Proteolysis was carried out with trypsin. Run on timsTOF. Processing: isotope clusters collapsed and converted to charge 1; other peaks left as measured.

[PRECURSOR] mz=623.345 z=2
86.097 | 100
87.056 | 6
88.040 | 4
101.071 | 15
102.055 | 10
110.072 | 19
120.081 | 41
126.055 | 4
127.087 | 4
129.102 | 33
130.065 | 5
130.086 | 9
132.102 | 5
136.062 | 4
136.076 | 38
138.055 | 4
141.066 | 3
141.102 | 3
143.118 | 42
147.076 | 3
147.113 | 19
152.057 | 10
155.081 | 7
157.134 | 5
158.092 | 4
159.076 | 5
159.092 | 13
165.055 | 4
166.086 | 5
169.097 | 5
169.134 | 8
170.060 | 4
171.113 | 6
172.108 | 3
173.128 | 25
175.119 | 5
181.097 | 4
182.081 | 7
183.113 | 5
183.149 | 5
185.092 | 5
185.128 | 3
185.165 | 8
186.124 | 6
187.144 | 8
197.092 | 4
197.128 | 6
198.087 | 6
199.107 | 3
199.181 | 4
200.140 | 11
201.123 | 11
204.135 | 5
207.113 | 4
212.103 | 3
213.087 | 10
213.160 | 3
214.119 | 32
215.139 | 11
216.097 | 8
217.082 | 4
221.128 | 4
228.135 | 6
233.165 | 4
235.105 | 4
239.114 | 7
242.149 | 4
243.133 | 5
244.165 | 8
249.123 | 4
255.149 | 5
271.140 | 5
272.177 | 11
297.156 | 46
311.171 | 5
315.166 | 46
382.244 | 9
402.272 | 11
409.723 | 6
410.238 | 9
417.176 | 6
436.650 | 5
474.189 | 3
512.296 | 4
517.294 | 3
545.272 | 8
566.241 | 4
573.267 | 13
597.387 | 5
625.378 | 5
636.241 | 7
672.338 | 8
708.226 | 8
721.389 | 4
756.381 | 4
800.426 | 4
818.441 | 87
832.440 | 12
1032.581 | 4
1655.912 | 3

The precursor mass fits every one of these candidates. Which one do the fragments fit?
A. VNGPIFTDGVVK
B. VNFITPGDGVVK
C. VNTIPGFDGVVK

Select C (VNTIPGFDGVVK). Matched b and y ions: 6 for A, 5 for B and 9 for C.

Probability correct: 0.99
What each peak is:
| m/z | ion |
|---|---|
| 86.097 | imm. L/I |
| 87.056 | imm. N |
| 88.040 | imm. D |
| 120.081 | imm. F |
| 127.087 | int. PG-CO |
| 129.102 | y1-H2O+ |
| 130.086 | y1-NH3+ |
| 147.113 | y1+ |
| 155.081 | int. PG |
| 186.124 | a2+ |
| 187.144 | int. TI-CO |
| 197.092 | b2-NH3+ |
| 197.128 | int. TI-H2O |
| 198.087 | int. NT-H2O |
| 214.119 | b2+ |
| 215.139 | int. TI |
| 216.097 | int. NT |
| 297.156 | b3-H2O+ |
| 315.166 | b3+ |
| 402.272 | y4+ |
| 409.723 | y8++ |
| 410.238 | b4-H2O+ |
| 417.176 | int. PGFD |
| 517.294 | y5+ |
| 573.267 | int. PGFDGV |
| 721.389 | y7+ |
| 800.426 | y8-H2O+ |
| 818.441 | y8+ |
| 1032.581 | y10+ |